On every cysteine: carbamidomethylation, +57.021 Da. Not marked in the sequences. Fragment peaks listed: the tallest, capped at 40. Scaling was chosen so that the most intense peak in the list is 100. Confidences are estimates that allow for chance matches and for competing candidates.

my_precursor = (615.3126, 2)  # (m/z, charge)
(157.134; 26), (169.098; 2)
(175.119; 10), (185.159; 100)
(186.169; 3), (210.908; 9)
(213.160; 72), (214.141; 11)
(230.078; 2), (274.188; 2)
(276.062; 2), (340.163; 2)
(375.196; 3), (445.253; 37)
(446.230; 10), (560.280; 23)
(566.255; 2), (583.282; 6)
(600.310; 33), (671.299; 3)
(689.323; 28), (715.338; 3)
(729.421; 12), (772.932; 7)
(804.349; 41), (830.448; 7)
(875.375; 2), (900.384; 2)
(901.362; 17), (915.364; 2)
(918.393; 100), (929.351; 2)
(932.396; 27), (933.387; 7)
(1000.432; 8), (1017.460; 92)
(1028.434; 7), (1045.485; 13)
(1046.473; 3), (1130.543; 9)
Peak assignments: {"918.393": "y8", "1017.460": "y9", "213.160": "b2", "804.349": "y7", "445.253": "y4", "689.323": "y6", "560.280": "y5", "901.362": "y8-17", "175.119": "y1", "1130.543": "y10", "1000.432": "y9-17", "900.384": "y8-18", "230.078": "int(ND)", "274.188": "y2"}
Top hit: VLVNDEDGNVR (near certain)
Modifications: none | Calculated mass: 1228.6048 Da | Matched intensity: 59% | Observed mass: 1228.611 Da | Residues the ladder does not order: G8-N9

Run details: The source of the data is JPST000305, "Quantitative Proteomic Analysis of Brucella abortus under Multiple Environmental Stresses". Species sampled: Brucella abortus. Sample conditions: strain: 104-M; material: cells. Digestion was done with trypsin. Mass spectrometer: Q Exactive.